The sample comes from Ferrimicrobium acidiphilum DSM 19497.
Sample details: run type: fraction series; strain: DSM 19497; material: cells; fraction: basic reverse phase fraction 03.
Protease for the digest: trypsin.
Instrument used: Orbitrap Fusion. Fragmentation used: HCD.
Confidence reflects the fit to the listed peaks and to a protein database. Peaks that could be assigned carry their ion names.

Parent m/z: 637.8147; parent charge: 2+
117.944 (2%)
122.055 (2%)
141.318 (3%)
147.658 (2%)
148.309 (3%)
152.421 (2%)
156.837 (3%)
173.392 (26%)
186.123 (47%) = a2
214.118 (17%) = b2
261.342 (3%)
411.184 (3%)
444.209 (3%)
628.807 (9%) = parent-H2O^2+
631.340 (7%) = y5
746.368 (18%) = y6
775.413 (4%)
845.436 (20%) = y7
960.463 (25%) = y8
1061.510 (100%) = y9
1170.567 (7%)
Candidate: NVTDVDDDILR
How sure: 0.99
Modified residues: none | Formula: C52H87N15O22 | Calculated mass: 1273.6150 Da | Precursor error: -0.1 ppm | Share of listed intensity explained: 79% | Backbone bonds with an ion: 5 of 10 | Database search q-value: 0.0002 | Species: Ferrimicrobium acidiphilum | Observed mass: 1273.615 Da | Order taken from the database: N1-V2, D7-R11